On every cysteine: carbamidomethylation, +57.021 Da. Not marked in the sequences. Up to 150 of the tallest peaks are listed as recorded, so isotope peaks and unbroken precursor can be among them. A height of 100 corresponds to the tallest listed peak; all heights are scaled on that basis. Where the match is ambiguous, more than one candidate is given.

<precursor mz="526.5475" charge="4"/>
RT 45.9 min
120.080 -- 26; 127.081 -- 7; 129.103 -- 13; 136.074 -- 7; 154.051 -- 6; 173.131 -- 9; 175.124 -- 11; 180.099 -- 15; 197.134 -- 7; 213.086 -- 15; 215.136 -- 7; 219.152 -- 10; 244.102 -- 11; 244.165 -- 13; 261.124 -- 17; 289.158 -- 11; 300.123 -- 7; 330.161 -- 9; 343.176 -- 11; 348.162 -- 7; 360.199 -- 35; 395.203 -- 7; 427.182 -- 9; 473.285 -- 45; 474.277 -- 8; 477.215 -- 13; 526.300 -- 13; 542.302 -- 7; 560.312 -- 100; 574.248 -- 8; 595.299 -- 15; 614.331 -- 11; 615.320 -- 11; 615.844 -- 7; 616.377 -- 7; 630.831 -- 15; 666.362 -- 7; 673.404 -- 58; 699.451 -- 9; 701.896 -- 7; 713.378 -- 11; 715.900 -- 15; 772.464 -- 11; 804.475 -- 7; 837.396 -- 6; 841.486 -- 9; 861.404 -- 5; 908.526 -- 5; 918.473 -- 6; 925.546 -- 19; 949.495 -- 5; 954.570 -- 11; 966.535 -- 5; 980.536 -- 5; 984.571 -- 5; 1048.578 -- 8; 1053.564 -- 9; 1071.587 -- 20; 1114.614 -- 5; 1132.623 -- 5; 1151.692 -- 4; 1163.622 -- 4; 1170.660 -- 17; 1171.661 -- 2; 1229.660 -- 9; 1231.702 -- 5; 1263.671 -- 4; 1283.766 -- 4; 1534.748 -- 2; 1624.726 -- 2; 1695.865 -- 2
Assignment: LM(+15.99)SELKKPGAPYVLSLANR, secure, 99%
Monoisotopic mass: 2102.1558 Da
Precursor mass error: +2.4 ppm
Bonds covered: 9 of 18
Order not fixed by the main ion series: L1-M2, E4-A10, P11-Y12, N18-R19
Ion assignments:
  289.16 y2
  360.20 y3
  473.29 y4
  560.31 y5
  673.40 y6
  772.46 y7
  261.12 b2
  348.16 b3
  1071.59 b10
  666.36 b12(2+)
  715.90 b13(2+)
  343.18 y3-17
  542.30 y5-18
  1053.56 b10-18
  136.07 immonium Y

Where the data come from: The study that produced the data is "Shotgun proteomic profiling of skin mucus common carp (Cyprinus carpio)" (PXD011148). Material from Cyprinus carpio was analysed. Sample details: material: skin mucus; treatment: Ichthyophthirius multifiliis exposure by cohabitation; time: 1 day post-exposure; group: exposed 1 day. Proteins were digested with trypsin. Run on TripleTOF 5600.